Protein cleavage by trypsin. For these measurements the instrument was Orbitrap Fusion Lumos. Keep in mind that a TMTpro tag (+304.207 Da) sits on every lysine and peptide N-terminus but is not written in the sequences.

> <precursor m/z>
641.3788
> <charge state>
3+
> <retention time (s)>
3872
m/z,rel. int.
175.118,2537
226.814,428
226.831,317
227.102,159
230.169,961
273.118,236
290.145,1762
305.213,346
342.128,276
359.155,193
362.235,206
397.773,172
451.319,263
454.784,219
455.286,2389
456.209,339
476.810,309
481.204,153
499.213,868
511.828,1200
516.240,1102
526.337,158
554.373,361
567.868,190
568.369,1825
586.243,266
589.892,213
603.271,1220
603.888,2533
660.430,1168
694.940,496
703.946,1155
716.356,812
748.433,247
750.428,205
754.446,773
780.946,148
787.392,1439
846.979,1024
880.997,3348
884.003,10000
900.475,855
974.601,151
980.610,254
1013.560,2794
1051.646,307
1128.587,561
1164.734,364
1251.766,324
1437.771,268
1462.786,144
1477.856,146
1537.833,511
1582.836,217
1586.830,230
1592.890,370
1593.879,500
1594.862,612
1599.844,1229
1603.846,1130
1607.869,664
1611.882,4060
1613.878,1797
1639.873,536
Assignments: 175.118 y1 +R | 290.145 y2 +D | 516.240 y4 +PE | 603.271 y5 +S | 716.356 y6 +L | 787.392 y7 +A | 900.475 y8 +L | 1013.560 y9 +L | 1128.587 y10 +D | 780.946 y11^2 +K | 362.235 b1 +G | 397.773 b2^2 +K | 455.286 b3^2 +D | 511.828 b4^2 +L | 568.369 b5^2 +L | 603.888 b6^2 +A | 660.430 b7^2 +L | 703.946 b8^2 +S | 273.118 y2-17 | 499.213 y4-17 | 586.243 y5-17 | 694.940 b8-18^2 | 227.102 int(PE) | 342.128 int(PED) | 305.213 whole tag
Match: GKDLLALSPEDR
Conf.: near certain, 99%
PTMs: only the fixed ones
Chemical formula: C72[13C]14H146N18[15N]4O26
Monoisotopic mass: 1921.1130 Da
Matched intensity: 44%
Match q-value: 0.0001
Precursor neutral mass: 1921.115 Da
Residues whose order the peaks leave open: P9-E10